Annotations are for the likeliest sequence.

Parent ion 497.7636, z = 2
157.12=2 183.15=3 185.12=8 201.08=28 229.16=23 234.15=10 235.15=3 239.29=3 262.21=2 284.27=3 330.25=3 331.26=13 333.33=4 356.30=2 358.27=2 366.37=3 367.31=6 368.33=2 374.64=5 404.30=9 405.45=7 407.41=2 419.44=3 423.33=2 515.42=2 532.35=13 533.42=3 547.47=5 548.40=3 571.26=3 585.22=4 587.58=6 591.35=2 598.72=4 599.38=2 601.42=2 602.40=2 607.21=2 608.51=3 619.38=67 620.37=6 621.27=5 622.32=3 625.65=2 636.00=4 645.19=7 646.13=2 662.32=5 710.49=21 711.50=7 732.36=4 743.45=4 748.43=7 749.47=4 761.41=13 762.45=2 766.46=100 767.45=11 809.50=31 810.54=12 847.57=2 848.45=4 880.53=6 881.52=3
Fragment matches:
234.15 y2
333.33 y3
404.30 y4
532.35 y5
619.38 y6
766.46 y7
229.16 b2
591.35 b5
662.32 b6
761.41 b7
848.45 b8
515.42 y5-NH3
601.42 y6-H2O
748.43 y7-H2O
358.27 b3-H2O
743.45 b7-H2O
201.08 a2
533.42 y5 M+1
620.37 y6 M+1
762.45 b7 M+1
767.45 y7 M+1
Proposed sequence: DLFSQAVSK
Confidence in the match: 99%
Not ruled out: n/a
Mods: none | Elemental formula: C44H71N11O15 | Precursor error: -0.5 ppm | Share of listed intensity explained: 59% | Bonds covered: 7 of 8 | Protein: Crp/Fnr family transcriptional regulator (Bd1300, Q6MNF7) | Precursor neutral mass: 993.513 Da | Order taken from the database: D1-L2

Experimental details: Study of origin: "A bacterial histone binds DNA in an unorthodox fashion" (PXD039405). enzyme=trypsin. The spectra were recorded with CID fragmentation. Expect fragment mass errors of up to 0.5 m/z.